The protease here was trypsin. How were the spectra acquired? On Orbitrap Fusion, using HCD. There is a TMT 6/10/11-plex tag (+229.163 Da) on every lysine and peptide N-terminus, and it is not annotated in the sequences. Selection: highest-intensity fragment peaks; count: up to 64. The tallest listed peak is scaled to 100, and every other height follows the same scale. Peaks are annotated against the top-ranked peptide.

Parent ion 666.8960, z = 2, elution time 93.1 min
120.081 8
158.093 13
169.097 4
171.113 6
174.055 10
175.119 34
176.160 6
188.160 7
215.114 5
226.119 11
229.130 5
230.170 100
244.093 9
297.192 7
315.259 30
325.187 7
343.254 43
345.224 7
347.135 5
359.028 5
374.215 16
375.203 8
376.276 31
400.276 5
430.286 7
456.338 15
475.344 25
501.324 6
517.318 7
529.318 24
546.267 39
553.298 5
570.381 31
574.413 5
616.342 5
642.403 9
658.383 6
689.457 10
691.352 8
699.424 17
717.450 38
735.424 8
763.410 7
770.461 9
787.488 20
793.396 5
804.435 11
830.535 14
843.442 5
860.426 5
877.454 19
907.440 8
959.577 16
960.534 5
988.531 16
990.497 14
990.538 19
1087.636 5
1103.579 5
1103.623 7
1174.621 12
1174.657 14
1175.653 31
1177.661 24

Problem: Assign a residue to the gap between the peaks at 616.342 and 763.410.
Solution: Measured gap 147.068 versus residue mass 147.068: a match to phenylalanine (F).

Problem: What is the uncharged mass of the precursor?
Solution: 1331.777 Da; that is (m/z − 1.00728) times 2.

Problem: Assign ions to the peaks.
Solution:
  175.119 y1
  374.215 y3
  616.342 y5
  763.410 y6
  877.454 y7
  990.538 y8
  343.254 b1
  456.338 b2
  570.381 b3
  717.450 b4
  830.535 b5
  959.577 b6
  1087.636 b7
  158.093 y1-NH3
  229.130 y2-NH3
  860.426 y7-NH3
  315.259 a1
  689.457 a4
  658.383 parent-NH3(2+)
  375.203 internal INF
  120.081 immonium F
  230.170 tag ion

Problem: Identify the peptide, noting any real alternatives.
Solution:
#1 LINFIEQAR (99%)